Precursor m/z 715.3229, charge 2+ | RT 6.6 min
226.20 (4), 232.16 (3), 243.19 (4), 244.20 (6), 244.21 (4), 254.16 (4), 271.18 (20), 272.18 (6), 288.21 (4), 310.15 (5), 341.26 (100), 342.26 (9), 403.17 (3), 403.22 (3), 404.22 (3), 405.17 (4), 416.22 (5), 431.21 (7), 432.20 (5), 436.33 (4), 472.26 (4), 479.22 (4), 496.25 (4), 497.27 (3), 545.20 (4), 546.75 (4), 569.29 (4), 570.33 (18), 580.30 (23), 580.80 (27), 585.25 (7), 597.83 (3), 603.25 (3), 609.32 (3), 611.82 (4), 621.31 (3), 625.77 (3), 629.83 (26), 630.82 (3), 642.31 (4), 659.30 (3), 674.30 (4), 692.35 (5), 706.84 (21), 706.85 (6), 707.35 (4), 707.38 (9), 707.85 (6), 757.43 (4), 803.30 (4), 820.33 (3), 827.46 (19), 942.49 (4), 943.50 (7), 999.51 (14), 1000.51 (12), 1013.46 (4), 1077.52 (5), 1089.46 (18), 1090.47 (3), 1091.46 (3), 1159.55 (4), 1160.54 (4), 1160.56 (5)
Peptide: GNVC[+57.0215]GDAK[+58.0055]NDPPK
ID confidence: 0.75
Measured neutral mass: 1428.631 Da
Peak annotations:
226.20 4 y2-H2O
232.16 3 ?
243.19 4 a3
244.20 6 y2
244.21 4 ?
254.16 4 b3-NH3
271.18 20 b3
272.18 6 ?
288.21 4 ?
310.15 5 ?
341.26 100 y3
342.26 9 ?
403.17 3 ?
403.22 3 a4
404.22 3 ?
405.17 4 ?
416.22 5 ?
431.21 7 b4
432.20 5 ?
436.33 4 ?
472.26 4 ?
479.22 4 ?
496.25 4 ?
497.27 3 ?
545.20 4 ?
546.75 4 ?
569.29 4 ?
570.33 18 y5
580.30 23 y10^2
580.80 27 ?
585.25 7 b6-H2O
597.83 3 ?
603.25 3 b6
609.32 3 ?
611.82 4 ?
621.31 3 ?
625.77 3 ?
629.83 26 y11^2
630.82 3 ?
642.31 4 ?
659.30 3 ?
674.30 4 b7
692.35 5 ?
706.84 21 ?
706.85 6 ?
707.35 4 ?
707.38 9 ?
707.85 6 ?
757.43 4 ?
803.30 4 ?
820.33 3 ?
827.46 19 y7
942.49 4 y8
943.50 7 ?
999.51 14 y9
1000.51 12 ?
1013.46 4 ?
1077.52 5 ?
1089.46 18 b10
1090.47 3 b10 isotope
1091.46 3 ?
1159.55 4 y10
1160.54 4 ?
1160.56 5 ?

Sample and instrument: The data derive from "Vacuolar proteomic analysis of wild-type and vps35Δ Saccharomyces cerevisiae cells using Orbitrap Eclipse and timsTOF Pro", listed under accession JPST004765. Biological source: Saccharomyces cerevisiae. Digestion of the proteins employed trypsin. Expect fragment mass errors of up to 0.5 m/z.